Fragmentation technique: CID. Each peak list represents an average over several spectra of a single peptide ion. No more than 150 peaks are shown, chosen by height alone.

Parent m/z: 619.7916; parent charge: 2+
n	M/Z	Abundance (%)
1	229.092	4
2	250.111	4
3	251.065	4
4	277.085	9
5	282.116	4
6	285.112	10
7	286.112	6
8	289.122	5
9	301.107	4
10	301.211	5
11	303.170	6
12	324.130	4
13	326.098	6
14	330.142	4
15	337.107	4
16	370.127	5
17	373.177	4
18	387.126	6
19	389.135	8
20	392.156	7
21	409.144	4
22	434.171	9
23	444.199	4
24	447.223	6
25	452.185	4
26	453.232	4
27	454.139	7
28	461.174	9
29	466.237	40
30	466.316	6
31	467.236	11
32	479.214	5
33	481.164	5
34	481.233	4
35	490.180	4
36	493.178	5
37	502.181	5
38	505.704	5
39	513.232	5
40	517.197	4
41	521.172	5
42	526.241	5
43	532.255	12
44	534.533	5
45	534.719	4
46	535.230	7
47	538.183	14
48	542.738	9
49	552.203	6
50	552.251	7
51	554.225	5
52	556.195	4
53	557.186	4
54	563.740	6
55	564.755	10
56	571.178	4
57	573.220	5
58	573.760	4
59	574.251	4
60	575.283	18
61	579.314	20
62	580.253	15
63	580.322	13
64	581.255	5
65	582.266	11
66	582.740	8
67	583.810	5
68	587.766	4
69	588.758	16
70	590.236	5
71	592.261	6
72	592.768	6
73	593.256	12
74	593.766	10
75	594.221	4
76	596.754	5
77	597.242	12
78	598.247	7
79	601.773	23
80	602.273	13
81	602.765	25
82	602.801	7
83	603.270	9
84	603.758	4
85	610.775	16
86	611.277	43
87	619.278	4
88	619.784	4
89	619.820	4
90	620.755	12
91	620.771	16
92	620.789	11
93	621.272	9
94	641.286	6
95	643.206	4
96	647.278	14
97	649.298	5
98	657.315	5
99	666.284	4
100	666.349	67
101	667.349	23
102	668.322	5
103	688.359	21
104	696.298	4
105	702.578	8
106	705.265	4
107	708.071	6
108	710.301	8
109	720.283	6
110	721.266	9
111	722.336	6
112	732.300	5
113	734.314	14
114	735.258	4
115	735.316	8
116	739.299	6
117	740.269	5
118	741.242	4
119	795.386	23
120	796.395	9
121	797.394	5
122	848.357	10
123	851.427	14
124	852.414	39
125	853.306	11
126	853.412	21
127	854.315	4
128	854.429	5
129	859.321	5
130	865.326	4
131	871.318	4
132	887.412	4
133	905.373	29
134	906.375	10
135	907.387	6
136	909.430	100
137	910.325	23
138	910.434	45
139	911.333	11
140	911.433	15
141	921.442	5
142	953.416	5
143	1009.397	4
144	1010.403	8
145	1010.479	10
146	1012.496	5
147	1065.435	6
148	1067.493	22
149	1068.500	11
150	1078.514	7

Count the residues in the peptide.
13 residues in total.

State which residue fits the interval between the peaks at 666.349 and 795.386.
The residue matching the gap of 129.037 is glutamate (E), residue mass 129.043.

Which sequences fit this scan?
#1 GNGTGGESIYGAR, probability 99%

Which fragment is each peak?
909.430 [y9] | 666.349 [y6] | 910.434 [y9 M+1] | 611.277 [precursor-NH3^2] | 466.237 [y4] | 852.414 [y8] | 667.349 [y6 M+1] | 795.386 [y7] | 1067.493 [y11] | 853.412 [y8 M+1] | 579.314 [y5] | 610.775 [precursor-H2O^2] | 911.433 [y9 M+2] | 580.322 [y5 M+1] | 1068.500 [y11 M+1] | 467.236 [y4 M+1] | 582.266 [y12-H2O^2] | 1010.479 [y10] | 796.395 [y7 M+1] | 303.170 [y3] | 797.394 [y7 M+2] | 370.127 [b5-NH3] | 854.429 [y8 M+2] | 573.220 [b7] | 229.092 [b3] | 330.142 [b4] | 619.784 [precursor^2] | 556.195 [b7-NH3] | 643.206 [b8-NH3]